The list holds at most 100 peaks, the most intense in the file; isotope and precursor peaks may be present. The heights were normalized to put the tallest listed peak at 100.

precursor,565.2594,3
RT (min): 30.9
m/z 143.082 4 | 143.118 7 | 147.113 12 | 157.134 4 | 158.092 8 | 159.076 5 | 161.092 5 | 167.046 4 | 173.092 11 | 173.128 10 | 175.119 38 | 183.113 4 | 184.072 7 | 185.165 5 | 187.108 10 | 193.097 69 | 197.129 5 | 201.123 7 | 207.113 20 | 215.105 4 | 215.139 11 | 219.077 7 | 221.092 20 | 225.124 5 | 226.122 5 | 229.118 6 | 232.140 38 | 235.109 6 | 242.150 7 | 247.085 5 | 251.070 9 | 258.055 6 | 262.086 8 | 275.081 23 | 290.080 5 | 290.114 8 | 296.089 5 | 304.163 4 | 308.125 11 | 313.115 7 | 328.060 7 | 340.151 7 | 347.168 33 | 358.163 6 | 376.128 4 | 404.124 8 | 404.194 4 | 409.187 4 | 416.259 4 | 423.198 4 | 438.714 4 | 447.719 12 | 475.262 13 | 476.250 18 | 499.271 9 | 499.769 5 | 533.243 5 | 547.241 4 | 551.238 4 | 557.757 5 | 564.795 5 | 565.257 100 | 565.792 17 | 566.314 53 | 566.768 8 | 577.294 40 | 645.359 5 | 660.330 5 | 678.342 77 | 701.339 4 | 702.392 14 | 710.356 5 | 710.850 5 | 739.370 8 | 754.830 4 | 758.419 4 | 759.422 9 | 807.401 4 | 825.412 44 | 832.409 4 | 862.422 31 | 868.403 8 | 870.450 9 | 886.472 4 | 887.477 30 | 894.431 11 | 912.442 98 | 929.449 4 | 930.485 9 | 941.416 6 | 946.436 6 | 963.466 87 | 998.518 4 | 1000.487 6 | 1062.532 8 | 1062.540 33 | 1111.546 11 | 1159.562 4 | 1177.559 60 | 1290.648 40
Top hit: NC(cam)ELDVTC(cam)NIKN(deam)GR - 0.99
Modified residues: carbamidomethylation on C2, carbamidomethylation on C8 and deamidation on N12
Monoisotopic mass: 1692.7560 Da
Precursor mass error: +0.2 ppm
Cleavages seen: 11 of 13
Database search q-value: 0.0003
Taxon: Homo sapiens
Labelled peaks: 565.257: p(3+) | 963.466: y8 | 1177.559: y10 | 1290.648: y11 | 232.140: y2 | 175.119: y1 | 347.168: y3 | 1062.540: y9 | 862.422: y7 | 275.081: b2 | 702.392: y6 | 475.262: y4 | 158.092: y1-17 | 404.124: b3 | 340.151: internal ELD-18 | 258.055: b2-17 | 946.436: y8-17 | 358.163: internal ELD | 710.356: y12(2+) | 247.085: a2 | 423.198: y7-17(2+) | 1159.562: y10-18 | 376.128: a3 | 701.339: y12-18(2+)

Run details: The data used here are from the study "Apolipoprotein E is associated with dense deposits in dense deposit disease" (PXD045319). The material is from Homo sapiens. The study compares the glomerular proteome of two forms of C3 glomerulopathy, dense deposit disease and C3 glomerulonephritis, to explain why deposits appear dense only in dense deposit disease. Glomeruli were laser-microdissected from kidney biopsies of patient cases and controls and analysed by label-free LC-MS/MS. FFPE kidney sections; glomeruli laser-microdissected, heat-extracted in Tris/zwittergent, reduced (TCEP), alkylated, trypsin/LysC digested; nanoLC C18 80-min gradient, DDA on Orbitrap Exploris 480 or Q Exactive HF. Recorded for this sample: material: laser-microdissected glomeruli (FFPE kidney biopsy); clinical group: C3 glomerulonephritis. Peptides were produced with trypsin as the protease.